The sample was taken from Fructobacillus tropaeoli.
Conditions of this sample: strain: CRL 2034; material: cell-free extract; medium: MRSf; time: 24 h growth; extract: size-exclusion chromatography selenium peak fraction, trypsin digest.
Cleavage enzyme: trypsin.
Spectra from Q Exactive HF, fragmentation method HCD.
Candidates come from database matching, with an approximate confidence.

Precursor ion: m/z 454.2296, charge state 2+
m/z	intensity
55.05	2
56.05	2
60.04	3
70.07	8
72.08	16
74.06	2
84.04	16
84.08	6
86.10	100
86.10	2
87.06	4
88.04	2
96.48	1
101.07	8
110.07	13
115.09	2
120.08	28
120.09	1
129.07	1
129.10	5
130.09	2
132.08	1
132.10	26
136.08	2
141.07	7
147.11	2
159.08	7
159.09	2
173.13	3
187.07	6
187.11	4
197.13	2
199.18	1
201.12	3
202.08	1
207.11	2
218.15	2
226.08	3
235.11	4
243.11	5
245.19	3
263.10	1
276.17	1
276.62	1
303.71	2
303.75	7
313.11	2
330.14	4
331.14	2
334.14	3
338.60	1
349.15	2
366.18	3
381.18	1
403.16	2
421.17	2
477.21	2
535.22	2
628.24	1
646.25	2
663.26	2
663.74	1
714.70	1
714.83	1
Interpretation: ADFSNQLL
Est. probability: 98%
Modifications: none
Elemental formula: C40H62N10O14
Explained intensity: 66%
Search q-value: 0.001
From protein: Small ribosomal subunit protein uS3 (rpsC, A0A3F3H220)
Residues: 27-34
Measured neutral mass: 906.445 Da
Cleavage: one end was not made by the enzyme
Order taken from the database: A1-D2
Interpreted peaks:
55.05	2	none
56.05	2	none
60.04	3	Imm-S
70.07	8	none
72.08	16	none
74.06	2	none
84.04	16	Imm-Q-NH3
84.08	6	none
86.10	100	Imm-L/I
86.10	2	none
87.06	4	Imm-N
88.04	2	Imm-D
96.48	1	none
101.07	8	Imm-Q
110.07	13	none
115.09	2	none
120.08	28	Imm-F
120.09	1	none
129.07	1	none
129.10	5	none
130.09	2	none
132.08	1	none
132.10	26	y(1)
136.08	2	none
141.07	7	none
147.11	2	none
159.08	7	a(2)
159.09	2	none
173.13	3	none
187.07	6	b(2)
187.11	4	none
197.13	2	none
199.18	1	none
201.12	3	none
202.08	1	int SN
207.11	2	int FS-CO
218.15	2	none
226.08	3	none
235.11	4	int FS
243.11	5	int NQ
245.19	3	y(2)
263.10	1	none
276.17	1	none
276.62	1	none
303.71	2	none
303.75	7	none
313.11	2	none
330.14	4	int SNQ
331.14	2	int FSN-H2O
334.14	3	b(3)
338.60	1	none
349.15	2	int FSN
366.18	3	none
381.18	1	none
403.16	2	b(4)-H2O
421.17	2	b(4)
477.21	2	int FSNQ
535.22	2	b(5)
628.24	1	none
646.25	2	b(6)-NH3
663.26	2	none
663.74	1	none
714.70	1	none
714.83	1	none